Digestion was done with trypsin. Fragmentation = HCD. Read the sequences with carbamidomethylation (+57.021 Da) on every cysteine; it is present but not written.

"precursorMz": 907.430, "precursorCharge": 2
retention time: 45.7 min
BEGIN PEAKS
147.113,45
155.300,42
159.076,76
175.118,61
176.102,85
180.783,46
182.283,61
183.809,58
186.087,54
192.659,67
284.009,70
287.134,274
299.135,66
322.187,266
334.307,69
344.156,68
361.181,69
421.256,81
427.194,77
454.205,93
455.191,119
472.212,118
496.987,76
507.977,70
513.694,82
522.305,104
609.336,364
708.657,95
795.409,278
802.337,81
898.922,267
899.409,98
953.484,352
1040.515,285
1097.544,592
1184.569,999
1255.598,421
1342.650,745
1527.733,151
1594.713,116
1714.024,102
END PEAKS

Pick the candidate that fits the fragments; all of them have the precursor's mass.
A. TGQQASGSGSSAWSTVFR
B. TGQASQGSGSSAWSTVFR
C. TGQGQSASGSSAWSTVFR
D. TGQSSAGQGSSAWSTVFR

Option C: TGQGQSASGSSAWSTVFR. Matches (b and y ions) = 13 for A, 13 for B, 17 for C and 12 for D.

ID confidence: 99%
Fragment assignments: 159.076 [b2] | 175.118 [y1] | 186.087 [internal-GQ] | 287.134 [b3] | 322.187 [y2] | 344.156 [b4] | 421.256 [y3] | 454.205 [b5-H2O] | 455.191 [b5-NH3] | 472.212 [b5] | 522.305 [y4] | 609.336 [y5] | 795.409 [y6] | 898.922 [p-NH3 2+] | 953.484 [y8] | 1040.515 [y9] | 1097.544 [y10] | 1184.569 [y11] | 1255.598 [y12] | 1342.650 [y13] | 1527.733 [y15]